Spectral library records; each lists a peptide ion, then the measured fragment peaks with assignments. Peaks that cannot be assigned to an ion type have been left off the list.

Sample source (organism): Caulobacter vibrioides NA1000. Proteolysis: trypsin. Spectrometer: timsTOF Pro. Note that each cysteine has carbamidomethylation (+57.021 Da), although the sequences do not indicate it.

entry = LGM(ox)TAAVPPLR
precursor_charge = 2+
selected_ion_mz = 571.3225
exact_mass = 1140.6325
|MZ|RelativeIntensity|assignment|
|:-:|:-:|:-:|
|482.306|100|y(4)|
|652.411|69|y(6)|
|581.372|53|y(5)|
|723.447|43|y(7)|
|824.488|39|y(8)|
|561.272|18|b(6)|
|318.145|11|b(3)|
|486.270|8|y(9)^2|
|477.273|8|y(9)-H2O^2|
|497.268|8|b(6)-CH4SO|
|401.182|7|b(4)-H2O|
|539.320|7|p-CH4SO^2|
|465.286|7|y(4)-NH3|
//
Certainty: very strong